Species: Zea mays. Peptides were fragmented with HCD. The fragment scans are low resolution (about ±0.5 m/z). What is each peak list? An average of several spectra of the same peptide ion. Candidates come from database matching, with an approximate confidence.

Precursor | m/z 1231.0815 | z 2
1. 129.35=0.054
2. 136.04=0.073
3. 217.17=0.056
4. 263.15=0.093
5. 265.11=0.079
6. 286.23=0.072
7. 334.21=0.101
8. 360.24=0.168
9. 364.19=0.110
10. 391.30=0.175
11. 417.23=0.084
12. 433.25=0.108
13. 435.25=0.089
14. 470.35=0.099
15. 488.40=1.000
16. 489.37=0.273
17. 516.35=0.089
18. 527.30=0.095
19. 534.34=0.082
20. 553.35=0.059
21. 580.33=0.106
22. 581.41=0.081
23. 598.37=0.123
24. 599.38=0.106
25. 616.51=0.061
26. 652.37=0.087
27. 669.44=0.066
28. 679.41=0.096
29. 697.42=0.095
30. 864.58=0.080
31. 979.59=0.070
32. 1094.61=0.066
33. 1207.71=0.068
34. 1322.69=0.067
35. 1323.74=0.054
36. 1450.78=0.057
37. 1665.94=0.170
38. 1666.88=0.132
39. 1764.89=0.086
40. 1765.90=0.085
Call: YTFDAVVSQQDLDDTFQPPFK
Assignment confidence: confident, 99%
Molecular formula: C113H161N25O37; Monoisotopic mass: 2460.1485 Da; Intensity explained: 69%; Bond coverage: 14 of 20
Identified fragments: 391.30 (y3) | 488.40 (y4) | 616.51 (y5) | 864.58 (y7) | 979.59 (y8) | 1094.61 (y9) | 1207.71 (y10) | 1322.69 (y11) | 1450.78 (y12) | 1665.94 (y14) | 1764.89 (y15) | 265.11 (b2) | 527.30 (b4) | 598.37 (b5) | 697.42 (b6) | 129.35 (y1-H2O) | 470.35 (y4-H2O) | 580.33 (b5-H2O) | 679.41 (b6-H2O) | 669.44 (a6) | 489.37 (y4 iso1) | 1323.74 (y11 iso1) | 1666.88 (y14 iso1) | 1765.90 (y15 iso1)